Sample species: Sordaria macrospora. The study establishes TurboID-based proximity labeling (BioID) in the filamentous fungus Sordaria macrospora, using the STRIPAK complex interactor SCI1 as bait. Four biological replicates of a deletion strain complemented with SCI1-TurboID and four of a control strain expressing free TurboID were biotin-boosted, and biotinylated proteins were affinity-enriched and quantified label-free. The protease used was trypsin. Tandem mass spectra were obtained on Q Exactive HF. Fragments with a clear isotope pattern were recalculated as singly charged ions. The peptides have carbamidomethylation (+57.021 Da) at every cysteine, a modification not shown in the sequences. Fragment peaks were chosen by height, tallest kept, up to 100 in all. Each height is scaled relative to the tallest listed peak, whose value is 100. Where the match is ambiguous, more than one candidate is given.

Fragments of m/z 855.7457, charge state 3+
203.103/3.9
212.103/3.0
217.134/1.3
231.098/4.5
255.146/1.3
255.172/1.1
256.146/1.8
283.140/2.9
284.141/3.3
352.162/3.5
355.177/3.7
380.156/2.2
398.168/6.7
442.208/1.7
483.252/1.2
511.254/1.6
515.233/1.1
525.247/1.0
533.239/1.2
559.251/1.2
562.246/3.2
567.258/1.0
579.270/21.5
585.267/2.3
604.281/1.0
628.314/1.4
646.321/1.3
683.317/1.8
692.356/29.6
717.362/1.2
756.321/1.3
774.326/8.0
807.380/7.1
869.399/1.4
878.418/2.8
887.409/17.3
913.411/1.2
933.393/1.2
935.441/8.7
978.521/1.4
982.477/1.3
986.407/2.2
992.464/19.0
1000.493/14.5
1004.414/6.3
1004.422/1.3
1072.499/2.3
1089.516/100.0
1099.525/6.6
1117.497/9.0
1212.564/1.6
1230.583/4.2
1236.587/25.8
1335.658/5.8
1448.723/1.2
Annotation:
579.270  y(4)+
692.356  y(5)+ +L
807.380  y(6)+ +D
878.418  y(7)+ +A
935.441  y(8)+ +G
992.464  y(9)+ +G
1089.516  y(10)+ +P
1236.587  y(11)+ +F
1335.658  y(12)+ +V
1448.723  y(13)+ +L
231.098  b(2)+ +TE
585.267  b(5)+ +PWA
1004.414  b(9)+
1117.497  b(10)+ +L
1230.583  b(11)+ +L
562.246  y(4)-NH3+
1072.499  y(10)-NH3+
982.477  y(18)-NH3++
567.258  b(5)-H2O+
986.407  b(9)-H2O+
1212.564  b(11)-H2O+
203.103  a(2)+
212.103  internal PGG
256.146  internal PW-CO
283.140  internal PGGA
284.141  internal PW
355.177  internal PWA
398.168  internal PGGAD
442.208  internal PWAS
511.254  internal PGGADL
Proposed peptide: TEPWASTCALLVFPGGADLPFCR, probability 99%
Modified residues: only the fixed ones
Molecular formula: C116H173N29O33S2
Precursor error: -1.5 ppm
From protein: BPL/LPL catalytic domain-containing protein (SMACR_00725, A0A8S9A2F1)